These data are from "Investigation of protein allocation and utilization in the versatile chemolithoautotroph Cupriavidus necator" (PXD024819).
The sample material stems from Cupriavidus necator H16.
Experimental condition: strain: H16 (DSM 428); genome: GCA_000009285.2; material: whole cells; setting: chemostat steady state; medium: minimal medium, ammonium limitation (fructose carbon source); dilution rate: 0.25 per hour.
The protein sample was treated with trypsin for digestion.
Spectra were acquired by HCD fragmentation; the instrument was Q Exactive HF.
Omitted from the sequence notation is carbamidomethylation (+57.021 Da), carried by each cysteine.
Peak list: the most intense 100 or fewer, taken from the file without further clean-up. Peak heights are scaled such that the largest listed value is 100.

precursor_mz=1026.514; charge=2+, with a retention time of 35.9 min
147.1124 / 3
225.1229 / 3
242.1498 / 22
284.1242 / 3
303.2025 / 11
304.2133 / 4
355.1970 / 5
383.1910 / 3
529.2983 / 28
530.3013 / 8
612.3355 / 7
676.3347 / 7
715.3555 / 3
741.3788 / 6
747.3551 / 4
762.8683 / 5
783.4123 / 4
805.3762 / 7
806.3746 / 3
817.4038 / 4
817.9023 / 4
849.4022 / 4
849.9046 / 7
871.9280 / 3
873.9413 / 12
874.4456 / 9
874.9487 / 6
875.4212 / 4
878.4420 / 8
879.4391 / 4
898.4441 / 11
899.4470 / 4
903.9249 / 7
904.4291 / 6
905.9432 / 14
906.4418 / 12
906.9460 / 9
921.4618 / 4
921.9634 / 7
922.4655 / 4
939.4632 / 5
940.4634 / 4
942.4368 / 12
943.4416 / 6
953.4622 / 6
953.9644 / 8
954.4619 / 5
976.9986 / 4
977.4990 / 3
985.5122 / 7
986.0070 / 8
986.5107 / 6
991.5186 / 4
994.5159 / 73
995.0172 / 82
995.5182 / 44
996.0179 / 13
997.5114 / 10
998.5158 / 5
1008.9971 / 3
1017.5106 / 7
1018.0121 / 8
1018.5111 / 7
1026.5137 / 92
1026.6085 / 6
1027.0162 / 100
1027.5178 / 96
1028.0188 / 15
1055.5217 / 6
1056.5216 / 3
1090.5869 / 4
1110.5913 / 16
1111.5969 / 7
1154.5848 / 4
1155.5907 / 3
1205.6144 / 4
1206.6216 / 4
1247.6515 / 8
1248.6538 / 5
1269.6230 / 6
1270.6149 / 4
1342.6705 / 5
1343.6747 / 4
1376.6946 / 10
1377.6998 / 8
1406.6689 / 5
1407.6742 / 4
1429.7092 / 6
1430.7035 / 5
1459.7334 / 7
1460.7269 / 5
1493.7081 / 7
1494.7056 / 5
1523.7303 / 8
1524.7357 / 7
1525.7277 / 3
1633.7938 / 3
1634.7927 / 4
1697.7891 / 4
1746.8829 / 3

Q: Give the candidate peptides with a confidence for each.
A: LQLGFSHDVIHEM[+15.9949]PEGVK
Confidence: almost certain

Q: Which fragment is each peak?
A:
m/z 147.1124: y1
m/z 225.1229: b2-17
m/z 242.1498: b2
m/z 284.1242: int(PEG)
m/z 303.2025: y3
m/z 383.1910: int(PEGV)
m/z 529.2983: y5
m/z 530.3013: y5 isotope
m/z 612.3355: y6-64
m/z 676.3347: y6
m/z 715.3555: y13-64^2+
m/z 741.3788: y7-64
m/z 747.3551: y13^2+
m/z 783.4123: b7
m/z 805.3762: y7
m/z 806.3746: y7 isotope
m/z 817.4038: y15-64^2+
m/z 817.9023: y15-64^2+ isotope
m/z 849.4022: y15^2+
m/z 849.9046: y15^2+ isotope
m/z 873.9413: y16-64^2+
m/z 874.4456: y16-64^2+ isotope
m/z 874.9487: y16-64^2+ 2nd isotope
m/z 875.4212: b15^2+
m/z 878.4420: y8-64
m/z 879.4391: y8-64 isotope
m/z 898.4441: b8
m/z 899.4470: b8 isotope
m/z 903.9249: b16^2+
m/z 904.4291: b16^2+ isotope
m/z 905.9432: y16^2+
m/z 906.4418: y16^2+ isotope
m/z 906.9460: y16^2+ 2nd isotope
m/z 942.4368: y8
m/z 943.4416: y8 isotope
m/z 953.4622: b17^2+
m/z 953.9644: b17^2+ isotope
m/z 954.4619: b17^2+ 2nd isotope
m/z 991.5186: y9-64
m/z 994.5159: parent-64^2+
m/z 995.0172: parent-64^2+ isotope
m/z 995.5182: parent-64^2+ 2nd isotope
m/z 996.0179: parent-64^2+ 3rd isotope
m/z 997.5114: b9
m/z 998.5158: b9 isotope
m/z 1017.5106: parent-18^2+
m/z 1018.0121: parent-18^2+ isotope
m/z 1018.5111: parent-18^2+ 2nd isotope
m/z 1026.5137: parent^2+
m/z 1027.0162: parent^2+ isotope
m/z 1027.5178: parent^2+ 2nd isotope
m/z 1028.0188: parent^2+ 3rd isotope
m/z 1055.5217: y9
m/z 1056.5216: y9 isotope
m/z 1090.5869: y10-64
m/z 1110.5913: b10
m/z 1111.5969: b10 isotope
m/z 1154.5848: y10
m/z 1155.5907: y10 isotope
m/z 1205.6144: y11-64
m/z 1206.6216: y11-64 isotope
m/z 1247.6515: b11
m/z 1248.6538: b11 isotope
m/z 1269.6230: y11
m/z 1342.6705: y12-64
m/z 1343.6747: y12-64 isotope
m/z 1376.6946: b12
m/z 1377.6998: b12 isotope
m/z 1406.6689: y12
m/z 1407.6742: y12 isotope
m/z 1429.7092: y13-64
m/z 1430.7035: y13-64 isotope
m/z 1459.7334: b13-64
m/z 1460.7269: b13-64 isotope
m/z 1493.7081: y13
m/z 1494.7056: y13 isotope
m/z 1523.7303: b13
m/z 1524.7357: b13 isotope
m/z 1525.7277: b13 2nd isotope
m/z 1633.7938: y15-64
m/z 1634.7927: y15-64 isotope
m/z 1697.7891: y15
m/z 1746.8829: y16-64

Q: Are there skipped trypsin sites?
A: It has none.

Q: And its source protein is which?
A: Large ribosomal subunit protein uL6 (rplF, Q0K634), residues 105 to 122.